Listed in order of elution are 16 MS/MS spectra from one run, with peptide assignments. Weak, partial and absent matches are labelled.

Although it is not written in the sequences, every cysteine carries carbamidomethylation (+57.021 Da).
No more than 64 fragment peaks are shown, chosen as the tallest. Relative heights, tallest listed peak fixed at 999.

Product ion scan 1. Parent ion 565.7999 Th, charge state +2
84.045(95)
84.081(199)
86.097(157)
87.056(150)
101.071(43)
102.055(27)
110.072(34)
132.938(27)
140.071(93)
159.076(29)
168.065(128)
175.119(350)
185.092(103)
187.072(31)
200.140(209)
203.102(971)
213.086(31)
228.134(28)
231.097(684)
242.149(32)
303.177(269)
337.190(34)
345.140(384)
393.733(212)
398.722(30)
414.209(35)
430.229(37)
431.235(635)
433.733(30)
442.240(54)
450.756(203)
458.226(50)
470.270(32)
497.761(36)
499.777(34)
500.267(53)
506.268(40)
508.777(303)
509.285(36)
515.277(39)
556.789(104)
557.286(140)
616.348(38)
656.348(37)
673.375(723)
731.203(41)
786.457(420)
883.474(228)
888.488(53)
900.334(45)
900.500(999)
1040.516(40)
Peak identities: 84.045 -> imm. E-H2O, 86.097 -> imm. L/I, 87.056 -> imm. N, 101.071 -> imm. Q, 102.055 -> imm. E, 175.119 -> y1, 200.140 -> int NL-CO, 203.102 -> a2, 213.086 -> b2-H2O, 228.134 -> int NL, 231.097 -> b2, 303.177 -> y2, 337.190 -> y4++, 345.140 -> b3, 393.733 -> y5++, 414.209 -> y3-NH3, 430.229 -> a4, 431.235 -> y3, 442.240 -> y6-NH3++, 450.756 -> y6++, 458.226 -> b4, 470.270 -> int NLK[+114.0429], 506.268 -> y7-H2O++, 515.277 -> y7++, 556.789 -> prec-H2O++, 557.286 -> prec-NH3++, 656.348 -> y4-NH3, 673.375 -> y4, 786.457 -> y5, 883.474 -> y6-NH3, 900.500 -> y6
Best match: TENLK[+114.0429]QQR
Reliability: very strong, 99%

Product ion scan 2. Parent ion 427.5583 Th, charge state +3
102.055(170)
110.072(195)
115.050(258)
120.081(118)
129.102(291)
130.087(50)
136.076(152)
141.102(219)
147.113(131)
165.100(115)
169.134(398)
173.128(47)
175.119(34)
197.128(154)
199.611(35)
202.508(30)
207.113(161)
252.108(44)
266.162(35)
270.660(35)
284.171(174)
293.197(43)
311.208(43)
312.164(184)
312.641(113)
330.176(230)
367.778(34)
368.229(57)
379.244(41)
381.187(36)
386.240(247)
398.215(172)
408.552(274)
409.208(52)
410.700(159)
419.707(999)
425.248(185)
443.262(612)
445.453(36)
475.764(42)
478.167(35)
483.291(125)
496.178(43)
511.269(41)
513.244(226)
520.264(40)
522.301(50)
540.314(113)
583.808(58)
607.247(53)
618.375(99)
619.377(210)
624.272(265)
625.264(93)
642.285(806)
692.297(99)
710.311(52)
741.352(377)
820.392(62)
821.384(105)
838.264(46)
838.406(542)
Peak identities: 136.076 -> imm. Y, 175.119 -> y1, 270.660 -> b4++, 410.700 -> y7-H2O++, 419.707 -> y7++, 425.248 -> b3-H2O, 443.262 -> b3, 522.301 -> b4-H2O, 540.314 -> b4, 741.352 -> y6, 820.392 -> y7-H2O, 821.384 -> y7-NH3, 838.406 -> y7
Best match: VK[+114.0429]TPTSQSYR
Reliability: weak, 60%

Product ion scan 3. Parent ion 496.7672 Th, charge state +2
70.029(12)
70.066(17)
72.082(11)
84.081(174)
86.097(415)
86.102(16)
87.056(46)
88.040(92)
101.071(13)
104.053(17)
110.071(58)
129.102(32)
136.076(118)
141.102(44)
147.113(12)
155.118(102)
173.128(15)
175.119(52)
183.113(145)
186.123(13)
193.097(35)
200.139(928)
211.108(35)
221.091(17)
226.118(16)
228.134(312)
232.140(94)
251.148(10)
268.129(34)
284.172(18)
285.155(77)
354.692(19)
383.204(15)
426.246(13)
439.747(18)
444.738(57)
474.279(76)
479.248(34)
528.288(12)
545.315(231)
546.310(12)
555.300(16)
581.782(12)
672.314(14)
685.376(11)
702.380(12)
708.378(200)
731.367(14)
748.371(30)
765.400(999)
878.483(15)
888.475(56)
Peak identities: 86.097 -> imm. L/I, 87.056 -> a1, 136.076 -> imm. Y, 175.119 -> y1, 193.097 -> int GY-CO, 200.139 -> a2, 211.108 -> b2-NH3, 221.091 -> int GY, 228.134 -> b2, 232.140 -> y2, 268.129 -> b3-NH3, 285.155 -> b3, 354.692 -> y5++, 383.204 -> y6++, 439.747 -> y7++, 474.279 -> y3, 528.288 -> y4-NH3, 545.315 -> y4, 708.378 -> y5, 748.371 -> y6-NH3, 765.400 -> y6, 878.483 -> y7
Best match: NLGYAK[+114.0429]GR
Reliability: very strong, 99%

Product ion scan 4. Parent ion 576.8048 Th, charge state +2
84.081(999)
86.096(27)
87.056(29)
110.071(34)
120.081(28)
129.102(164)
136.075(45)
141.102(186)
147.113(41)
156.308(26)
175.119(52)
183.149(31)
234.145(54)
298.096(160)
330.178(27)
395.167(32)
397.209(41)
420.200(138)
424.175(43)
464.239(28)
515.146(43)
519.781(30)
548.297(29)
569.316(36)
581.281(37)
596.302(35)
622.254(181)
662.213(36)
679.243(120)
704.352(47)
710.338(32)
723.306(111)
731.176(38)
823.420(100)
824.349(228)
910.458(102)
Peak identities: 84.081 -> imm. K-NH3, 86.096 -> imm. L/I, 87.056 -> imm. N, 129.102 -> y1-H2O, 136.075 -> imm. Y, 147.113 -> y1, 234.145 -> y2, 330.178 -> b2, 397.209 -> y3, 596.302 -> y6, 710.338 -> y7, 823.420 -> y8, 910.458 -> y9
Best match: K[+114.0429]SLNAGAYSK
Reliability: strong, 90%

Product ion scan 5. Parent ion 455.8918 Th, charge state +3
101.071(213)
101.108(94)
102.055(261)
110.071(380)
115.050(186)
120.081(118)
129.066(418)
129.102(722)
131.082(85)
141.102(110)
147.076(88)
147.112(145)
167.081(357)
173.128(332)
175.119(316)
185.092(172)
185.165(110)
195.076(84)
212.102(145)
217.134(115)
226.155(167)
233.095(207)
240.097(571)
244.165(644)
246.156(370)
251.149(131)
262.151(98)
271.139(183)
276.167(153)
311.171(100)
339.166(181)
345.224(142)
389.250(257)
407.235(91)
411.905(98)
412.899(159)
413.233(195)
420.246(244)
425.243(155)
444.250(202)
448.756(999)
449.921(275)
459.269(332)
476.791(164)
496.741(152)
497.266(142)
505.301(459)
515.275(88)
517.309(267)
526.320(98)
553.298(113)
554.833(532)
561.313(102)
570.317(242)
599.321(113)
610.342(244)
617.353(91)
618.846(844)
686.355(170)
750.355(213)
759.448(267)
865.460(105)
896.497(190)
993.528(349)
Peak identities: 102.055 -> a1, 175.119 -> y1, 233.095 -> a2, 246.156 -> y2, 345.224 -> y3, 459.269 -> y4, 553.298 -> y9++, 686.355 -> y7-CH4SO, 750.355 -> y7
Best match: EMIK[+114.0429]SGM[+15.9949]NVAR
Reliability: strong, 90%

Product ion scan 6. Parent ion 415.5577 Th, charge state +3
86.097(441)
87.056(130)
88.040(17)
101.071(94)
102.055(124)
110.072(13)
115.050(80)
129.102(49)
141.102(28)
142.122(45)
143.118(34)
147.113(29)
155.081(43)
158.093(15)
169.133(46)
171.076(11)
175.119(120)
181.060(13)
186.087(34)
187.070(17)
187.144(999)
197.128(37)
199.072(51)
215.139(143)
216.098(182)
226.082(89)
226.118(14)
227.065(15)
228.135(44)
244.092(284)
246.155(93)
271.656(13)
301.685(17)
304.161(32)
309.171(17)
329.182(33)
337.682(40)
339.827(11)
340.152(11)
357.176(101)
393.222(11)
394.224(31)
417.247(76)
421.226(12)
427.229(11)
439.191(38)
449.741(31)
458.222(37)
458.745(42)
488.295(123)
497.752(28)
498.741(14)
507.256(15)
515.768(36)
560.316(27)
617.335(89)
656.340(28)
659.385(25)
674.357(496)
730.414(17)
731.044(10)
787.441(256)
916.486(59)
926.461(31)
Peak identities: 86.097 -> imm. L/I, 87.056 -> imm. N, 102.055 -> imm. E, 158.093 -> y1-NH3, 175.119 -> y1, 187.070 -> int GE, 187.144 -> a2, 197.128 -> b2-H2O, 215.139 -> b2, 216.098 -> int NE-CO, 226.082 -> int NE-H2O, 228.135 -> int IN, 244.092 -> int NE, 246.155 -> y2, 309.171 -> y4++, 329.182 -> b3, 337.682 -> y5++, 357.176 -> int INE, 394.224 -> y6++, 449.741 -> y7-H2O++, 458.222 -> b4, 458.745 -> y7++, 488.295 -> y3, 507.256 -> y8-NH3++, 515.768 -> y8++, 617.335 -> y4, 656.340 -> y5-H2O, 674.357 -> y5, 787.441 -> y6, 916.486 -> y7
Best match: TINELGEK[+114.0429]AR
Reliability: very strong, 99%

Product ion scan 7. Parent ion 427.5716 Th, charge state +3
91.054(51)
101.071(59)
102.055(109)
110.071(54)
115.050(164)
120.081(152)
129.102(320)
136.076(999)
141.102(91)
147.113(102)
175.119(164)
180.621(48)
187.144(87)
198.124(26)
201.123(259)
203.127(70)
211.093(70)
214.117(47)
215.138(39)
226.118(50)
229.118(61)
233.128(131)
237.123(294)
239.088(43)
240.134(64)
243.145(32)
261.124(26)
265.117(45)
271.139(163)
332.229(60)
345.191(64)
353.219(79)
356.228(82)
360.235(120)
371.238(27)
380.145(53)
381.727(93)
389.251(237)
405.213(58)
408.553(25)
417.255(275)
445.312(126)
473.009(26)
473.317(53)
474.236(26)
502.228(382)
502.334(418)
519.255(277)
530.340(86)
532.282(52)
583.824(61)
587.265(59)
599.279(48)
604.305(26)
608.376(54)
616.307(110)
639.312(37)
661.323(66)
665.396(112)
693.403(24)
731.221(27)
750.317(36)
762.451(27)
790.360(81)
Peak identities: 102.055 -> imm. E, 120.081 -> imm. F, 129.102 -> y1-H2O, 136.076 -> imm. Y, 147.113 -> y1, 233.128 -> int PY-CO, 240.134 -> b2-H2O, 261.124 -> int PY, 356.228 -> int LK[+114.0429], 371.238 -> y2-H2O, 381.727 -> y5++, 389.251 -> y2, 405.213 -> b3, 502.228 -> b4-NH3, 502.334 -> y3, 519.255 -> b4, 599.279 -> b5-NH3, 616.307 -> b5, 665.396 -> y4, 762.451 -> y5
Best match: KEFNPYLK[+114.0429]K
Reliability: strong, 95%

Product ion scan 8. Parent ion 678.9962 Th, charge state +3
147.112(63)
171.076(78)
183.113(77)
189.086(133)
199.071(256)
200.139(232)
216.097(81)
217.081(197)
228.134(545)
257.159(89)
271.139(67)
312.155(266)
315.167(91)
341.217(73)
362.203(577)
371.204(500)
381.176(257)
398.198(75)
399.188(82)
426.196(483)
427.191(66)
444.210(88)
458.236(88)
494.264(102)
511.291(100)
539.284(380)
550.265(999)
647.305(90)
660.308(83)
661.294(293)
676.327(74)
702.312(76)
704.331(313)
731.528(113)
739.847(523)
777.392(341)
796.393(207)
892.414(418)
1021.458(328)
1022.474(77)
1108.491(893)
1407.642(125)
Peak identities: 147.112 -> y1, 189.086 -> a2, 199.071 -> b2-H2O, 200.139 -> int LN-CO, 216.097 -> int SQ, 217.081 -> b2, 228.134 -> int LN, 257.159 -> y2-H2O, 312.155 -> b3-H2O, 315.167 -> int SLN, 341.217 -> int LNI, 362.203 -> y3, 371.204 -> int AGK[+114.0429], 426.196 -> b4-H2O, 444.210 -> b4, 458.236 -> int AGK[+114.0429]S, 539.284 -> b5-H2O, 550.265 -> y5, 660.308 -> y6-H2O, 661.294 -> y6-NH3, 704.331 -> y12++, 739.847 -> y13++, 777.392 -> y7, 796.393 -> y14++, 892.414 -> y8, 1021.458 -> y9, 1108.491 -> y10, 1407.642 -> y12
Best match: ESLNIAGK[+114.0429]SEDVQGMSQK
Reliability: very strong, 99%

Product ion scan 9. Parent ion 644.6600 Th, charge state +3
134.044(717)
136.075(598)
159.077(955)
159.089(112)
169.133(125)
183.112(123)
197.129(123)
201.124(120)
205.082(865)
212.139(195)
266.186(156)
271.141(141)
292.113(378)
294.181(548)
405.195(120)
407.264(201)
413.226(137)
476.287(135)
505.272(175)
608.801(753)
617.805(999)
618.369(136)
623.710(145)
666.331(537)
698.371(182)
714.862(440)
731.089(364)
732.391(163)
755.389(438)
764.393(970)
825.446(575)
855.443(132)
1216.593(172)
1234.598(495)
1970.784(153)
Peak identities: 134.044 -> y1, 159.077 -> int AS, 169.133 -> int PV-CO, 183.112 -> b2-NH3, 197.129 -> int PV, 201.124 -> int LS, 205.082 -> y2, 292.113 -> y3, 294.181 -> int PPV, 405.195 -> y4, 407.264 -> int PPVL, 505.272 -> b5, 608.801 -> b11-H2O++, 617.805 -> b11++, 618.369 -> b6, 666.331 -> b12++, 698.371 -> y7, 714.862 -> b13++, 755.389 -> b14-H2O++, 764.393 -> b14++, 855.443 -> b16-H2O++, 1216.593 -> b11-H2O, 1234.598 -> b11
Best match: KAASFLK[+114.0429]DDGSPPVLSAD
Reliability: strong, 95%

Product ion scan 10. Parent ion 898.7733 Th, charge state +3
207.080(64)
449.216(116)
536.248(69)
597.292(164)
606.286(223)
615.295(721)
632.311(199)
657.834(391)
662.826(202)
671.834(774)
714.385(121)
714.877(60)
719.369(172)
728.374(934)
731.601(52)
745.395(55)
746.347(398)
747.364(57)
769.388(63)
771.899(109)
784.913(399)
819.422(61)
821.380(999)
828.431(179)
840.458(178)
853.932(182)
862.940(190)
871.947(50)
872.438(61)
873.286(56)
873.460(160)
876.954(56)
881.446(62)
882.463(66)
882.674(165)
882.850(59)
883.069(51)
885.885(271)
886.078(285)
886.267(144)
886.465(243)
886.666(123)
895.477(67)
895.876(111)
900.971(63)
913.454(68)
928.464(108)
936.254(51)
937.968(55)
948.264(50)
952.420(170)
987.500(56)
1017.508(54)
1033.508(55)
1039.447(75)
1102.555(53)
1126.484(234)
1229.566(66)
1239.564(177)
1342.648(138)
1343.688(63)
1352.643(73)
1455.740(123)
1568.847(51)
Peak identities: 207.080 -> y2, 449.216 -> y3, 536.248 -> y4, 606.286 -> b12-H2O++, 615.295 -> b12++, 662.826 -> b13-H2O++, 671.834 -> b13++, 719.369 -> b14-H2O++, 728.374 -> b14++, 746.347 -> int PSTSK[+114.0429]M, 769.388 -> b7, 784.913 -> b15++, 819.422 -> b16-H2O++, 821.380 -> y7, 828.431 -> b16++, 862.940 -> b17-H2O++, 871.947 -> b17++, 928.464 -> b18-H2O++, 952.420 -> y8, 1039.447 -> y9, 1126.484 -> y10, 1229.566 -> b12, 1239.564 -> y11, 1342.648 -> b13, 1352.643 -> y12, 1455.740 -> b14, 1568.847 -> b15
Best match: KTDLSSHSQTSGILLSSMPSTSK[+114.0429]MG
Reliability: strong, 90%

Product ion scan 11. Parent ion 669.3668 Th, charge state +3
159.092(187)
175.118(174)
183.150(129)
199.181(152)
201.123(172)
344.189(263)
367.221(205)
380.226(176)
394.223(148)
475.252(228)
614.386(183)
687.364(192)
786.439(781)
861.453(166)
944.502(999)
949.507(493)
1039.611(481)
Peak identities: 344.189 -> b5++, 475.252 -> b7++, 614.386 -> y5, 687.364 -> b5, 786.439 -> b6, 944.502 -> y9, 949.507 -> b7
Best match: HRVFFVYIGGESPLKEK
Reliability: strong, 90%

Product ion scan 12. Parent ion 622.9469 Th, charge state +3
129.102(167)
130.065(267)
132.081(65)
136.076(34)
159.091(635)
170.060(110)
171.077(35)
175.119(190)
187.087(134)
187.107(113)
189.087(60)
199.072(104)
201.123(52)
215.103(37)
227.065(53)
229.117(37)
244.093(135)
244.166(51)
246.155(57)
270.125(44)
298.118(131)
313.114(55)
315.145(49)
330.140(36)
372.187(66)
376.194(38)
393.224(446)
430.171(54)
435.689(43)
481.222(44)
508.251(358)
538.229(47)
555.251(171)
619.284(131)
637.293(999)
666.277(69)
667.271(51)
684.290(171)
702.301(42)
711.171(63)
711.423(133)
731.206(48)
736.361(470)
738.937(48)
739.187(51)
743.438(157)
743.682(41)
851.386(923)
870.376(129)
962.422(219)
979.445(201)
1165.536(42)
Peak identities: 159.091 -> imm. W, 175.119 -> y1, 187.107 -> int DV-CO, 189.087 -> a2, 199.072 -> b2-H2O, 201.123 -> int VE-CO, 215.103 -> int DV, 229.117 -> int VE, 244.093 -> int QD, 246.155 -> y2, 313.114 -> b3-H2O, 315.145 -> int WQ, 372.187 -> int K[+114.0429]E, 376.194 -> y3-NH3, 393.224 -> y3, 430.171 -> int WQD, 435.689 -> b6-H2O++, 481.222 -> y8-H2O++, 508.251 -> y4, 555.251 -> b4-H2O, 619.284 -> y5-H2O, 637.293 -> y5, 684.290 -> b5-H2O, 702.301 -> b5, 736.361 -> y6, 851.386 -> y7, 870.376 -> b6-H2O, 962.422 -> y8-NH3, 979.445 -> y8, 1165.536 -> y9
Best match: ESNK[+114.0429]EWQDVEDFAR
Reliability: very strong, 99%

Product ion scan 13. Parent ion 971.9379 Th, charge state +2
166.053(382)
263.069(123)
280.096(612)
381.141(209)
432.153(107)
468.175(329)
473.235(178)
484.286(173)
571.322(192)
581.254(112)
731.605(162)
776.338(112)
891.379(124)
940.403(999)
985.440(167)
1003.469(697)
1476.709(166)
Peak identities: 166.053 -> y1, 263.069 -> y2-NH3, 280.096 -> y2, 381.141 -> y3, 468.175 -> y4, 473.235 -> int IPDF, 484.286 -> int K[+114.0429]QI, 571.322 -> int SK[+114.0429]QI, 581.254 -> y5, 940.403 -> y8, 1003.469 -> b8
Best match: SSEESK[+114.0429]QIPDFLSTNM[+15.9949]
Reliability: strong, 90%

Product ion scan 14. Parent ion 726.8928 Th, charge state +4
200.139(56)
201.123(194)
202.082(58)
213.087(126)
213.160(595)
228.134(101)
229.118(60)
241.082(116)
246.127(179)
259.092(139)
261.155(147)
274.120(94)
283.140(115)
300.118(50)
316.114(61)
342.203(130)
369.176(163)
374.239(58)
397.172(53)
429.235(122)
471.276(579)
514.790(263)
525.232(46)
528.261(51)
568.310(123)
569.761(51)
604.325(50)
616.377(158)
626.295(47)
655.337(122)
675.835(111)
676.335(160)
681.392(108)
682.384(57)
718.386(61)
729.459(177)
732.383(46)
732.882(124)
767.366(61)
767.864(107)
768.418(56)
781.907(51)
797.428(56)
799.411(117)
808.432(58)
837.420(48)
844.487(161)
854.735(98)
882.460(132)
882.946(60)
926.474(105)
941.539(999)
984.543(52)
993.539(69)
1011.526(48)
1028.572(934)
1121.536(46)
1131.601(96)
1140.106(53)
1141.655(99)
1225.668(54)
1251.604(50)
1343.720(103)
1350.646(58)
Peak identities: 200.139 -> int VQ-CO, 201.123 -> int SI, 202.082 -> int NS, 213.087 -> int PD, 213.160 -> b2, 228.134 -> int VQ, 229.118 -> int VE, 241.082 -> int EE-H2O, 259.092 -> int EE, 261.155 -> y2, 300.118 -> int SPD, 316.114 -> int EEG, 342.203 -> b3, 374.239 -> y3, 471.276 -> y7++, 514.790 -> y8++, 528.261 -> b5, 568.310 -> int PDLK[+114.0429], 616.377 -> y4, 675.835 -> b13++, 676.335 -> b13++ M+1, 681.392 -> int PDLK[+114.0429]L, 729.459 -> y5, 732.383 -> b14++, 781.907 -> b15++, 844.487 -> y6, 941.539 -> y7, 1028.572 -> y8, 1141.655 -> y9
Best match: LVEEGVQNATTHAIVNSISPDLK[+114.0429]LNK
Reliability: very strong, 99%

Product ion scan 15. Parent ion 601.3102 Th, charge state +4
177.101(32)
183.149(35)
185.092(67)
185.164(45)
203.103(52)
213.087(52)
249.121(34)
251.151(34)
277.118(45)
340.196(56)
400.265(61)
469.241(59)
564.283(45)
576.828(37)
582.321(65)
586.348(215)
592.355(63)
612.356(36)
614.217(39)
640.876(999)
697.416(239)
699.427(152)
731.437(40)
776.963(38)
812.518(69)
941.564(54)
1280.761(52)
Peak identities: 203.103 -> a2, 213.087 -> b2-H2O, 277.118 -> int FE, 400.265 -> y3, 469.241 -> int PK[+114.0429]E, 586.348 -> y4, 592.355 -> y8++, 640.876 -> y9++, 697.416 -> y10++, 699.427 -> y5, 812.518 -> y6, 941.564 -> y7, 1280.761 -> y9
Best match: ETFEDCNLLPK[+114.0429]EILWRPK
Reliability: strong, 90%

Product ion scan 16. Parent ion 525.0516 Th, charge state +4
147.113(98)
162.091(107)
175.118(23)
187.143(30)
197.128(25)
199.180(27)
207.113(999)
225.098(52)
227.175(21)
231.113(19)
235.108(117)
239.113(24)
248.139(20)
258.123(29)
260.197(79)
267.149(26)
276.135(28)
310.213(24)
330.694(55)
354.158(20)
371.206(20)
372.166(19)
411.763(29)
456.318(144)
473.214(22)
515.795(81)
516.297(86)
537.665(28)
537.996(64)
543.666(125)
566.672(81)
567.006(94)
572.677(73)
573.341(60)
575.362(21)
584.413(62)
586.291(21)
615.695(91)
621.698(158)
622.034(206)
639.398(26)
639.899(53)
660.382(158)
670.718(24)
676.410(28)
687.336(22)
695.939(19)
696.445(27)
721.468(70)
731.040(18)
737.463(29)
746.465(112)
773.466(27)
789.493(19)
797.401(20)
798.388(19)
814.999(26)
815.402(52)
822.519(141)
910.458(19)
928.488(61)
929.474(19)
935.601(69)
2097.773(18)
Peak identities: 147.113 -> y1, 197.128 -> int PV, 199.180 -> int IL-CO, 207.113 -> a2, 225.098 -> int SH, 227.175 -> int IL, 235.108 -> b2, 239.113 -> int HT, 260.197 -> y2, 310.213 -> int PVL, 354.158 -> b6++, 372.166 -> int FSH, 411.763 -> y7++, 456.318 -> y4, 473.214 -> int FSHT, 543.666 -> y14+++, 572.677 -> y15+++, 584.413 -> y5, 621.698 -> y16+++, 622.034 -> y16+++ M+1, 639.398 -> y11++, 670.718 -> y17+++, 695.939 -> y12++, 696.445 -> y12++ M+1, 721.468 -> y6, 737.463 -> y13-H2O++, 746.465 -> y13++, 814.999 -> y14++, 822.519 -> y7, 935.601 -> y8
Best match: SFFSHTLTQILTHKPVLK
Reliability: very strong, 99%

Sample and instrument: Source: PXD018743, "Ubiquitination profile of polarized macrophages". The sample originates from Mus musculus. The study profiles protein ubiquitination in mouse macrophages polarized by different stimuli. Macrophages treated with PBS (control), LPS (pro-inflammatory) or IL-4 (alternative stimulation) were subjected to ubiquitin-remnant (K-ε-GG) peptide enrichment and label-free LC-MS/MS, one run per condition. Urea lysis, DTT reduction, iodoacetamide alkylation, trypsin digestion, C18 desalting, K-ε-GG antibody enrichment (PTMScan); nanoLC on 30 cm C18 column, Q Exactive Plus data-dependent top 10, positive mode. Sample conditions: material: macrophages; treatment: lipopolysaccharide; extract: K-ε-GG ubiquitin remnant peptide enrichment. Proteolysis was carried out with trypsin. Fragmentation mode: HCD.